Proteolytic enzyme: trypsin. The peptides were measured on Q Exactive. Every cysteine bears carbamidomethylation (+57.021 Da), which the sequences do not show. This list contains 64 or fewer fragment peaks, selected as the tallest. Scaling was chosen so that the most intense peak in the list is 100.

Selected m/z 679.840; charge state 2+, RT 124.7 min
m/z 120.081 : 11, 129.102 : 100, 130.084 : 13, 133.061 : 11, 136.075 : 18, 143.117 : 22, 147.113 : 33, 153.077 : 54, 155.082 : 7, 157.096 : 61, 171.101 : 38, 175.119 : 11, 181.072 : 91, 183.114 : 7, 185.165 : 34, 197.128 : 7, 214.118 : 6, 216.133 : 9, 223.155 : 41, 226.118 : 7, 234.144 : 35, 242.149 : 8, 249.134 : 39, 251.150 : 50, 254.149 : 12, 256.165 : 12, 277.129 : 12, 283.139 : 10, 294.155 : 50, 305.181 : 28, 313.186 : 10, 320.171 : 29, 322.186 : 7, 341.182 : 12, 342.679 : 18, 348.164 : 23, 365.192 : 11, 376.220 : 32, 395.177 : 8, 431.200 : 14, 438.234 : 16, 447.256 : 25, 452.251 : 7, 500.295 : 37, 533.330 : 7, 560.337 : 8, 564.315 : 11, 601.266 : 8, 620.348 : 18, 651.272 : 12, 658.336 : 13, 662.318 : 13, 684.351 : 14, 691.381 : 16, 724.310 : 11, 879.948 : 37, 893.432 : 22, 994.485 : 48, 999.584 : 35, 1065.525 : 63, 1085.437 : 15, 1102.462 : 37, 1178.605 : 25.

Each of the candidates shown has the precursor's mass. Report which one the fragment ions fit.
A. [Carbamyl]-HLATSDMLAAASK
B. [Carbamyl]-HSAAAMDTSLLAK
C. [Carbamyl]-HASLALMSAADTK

Choice A ([Carbamyl]-HLATSDMLAAASK). Matched fragment ions of the b and y series: 14 for A, 3 for B and 3 for C.

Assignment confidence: 90%
Annotation: 129.102 [y1-18], 181.072 [b1], 1065.525 [y11], 153.077 [a1], 294.155 [b2], 994.485 [y10], 234.144 [y2], 147.113 [y1], 376.220 [y4], 305.181 [y3], 1178.605 [y12], 447.256 [y5], 893.432 [y9], 691.381 [y7], 130.084 [y1-17], 256.165 [int. LAA], 365.192 [b3], 216.133 [y2-18], 560.337 [y6], 214.118 [int. AAA]